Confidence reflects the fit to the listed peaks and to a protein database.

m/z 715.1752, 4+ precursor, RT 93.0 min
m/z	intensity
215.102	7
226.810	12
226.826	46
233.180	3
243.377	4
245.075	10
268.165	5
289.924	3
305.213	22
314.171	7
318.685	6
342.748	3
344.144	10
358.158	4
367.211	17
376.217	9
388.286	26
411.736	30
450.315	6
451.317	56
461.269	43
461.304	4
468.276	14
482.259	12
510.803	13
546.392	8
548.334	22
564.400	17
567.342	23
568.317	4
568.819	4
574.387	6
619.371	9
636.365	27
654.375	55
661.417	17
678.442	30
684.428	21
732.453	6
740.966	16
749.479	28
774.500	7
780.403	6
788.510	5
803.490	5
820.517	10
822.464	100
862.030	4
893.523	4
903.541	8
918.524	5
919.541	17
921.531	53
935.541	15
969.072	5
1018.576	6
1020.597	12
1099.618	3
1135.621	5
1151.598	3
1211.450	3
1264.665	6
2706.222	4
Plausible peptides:
- [TMTpro]-YVSPAVVDELLK[TMTpro]DAANLK[TMTpro]	0.99
Calculated monoisotopic mass: 2856.6782 Da
Error: -2.3 ppm
Share of listed intensity explained: 71%
Bonds covered: 16 of 17
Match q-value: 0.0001
Protein match: Adenylate cyclase (cyaK, Q6MJX6)
Location: 599-616
Stretches of unproven order: P4-A5
Interpreted peaks: y1 451.317, y2 564.400, y3 678.442, y4 749.479, y5 820.517, y6 935.541, y7^2+ 684.428, y8^2+ 740.966, y10^2+ 862.030, y11^2+ 919.541, y12^2+ 969.072, b1 468.276, b2 567.342, b3 654.375, b5 822.464, b6 921.531, b7 1020.597, b8 1135.621, b9 1264.665, y2-18 546.392, y3-17 661.417, y4-17 732.453, y5-17 803.490, b3-18 636.365, int. VD 215.102, int. DE 245.075, int. PAV 268.165, int. VVD 314.171, int. VDE 344.144, int. DEL 358.158, int. PAVVD 482.259, int. K[TMTpro]D 548.334, int. K[TMTpro]DA 619.371, int. LLK[TMTpro]D 774.500, int. ELLK[TMTpro] 788.510, cleaved tag 305.213

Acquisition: Material from Bdellovibrio bacteriovorus HD100 was analysed. Peptides were produced with trypsin as the protease. Instrument of acquisition: Orbitrap Fusion Lumos.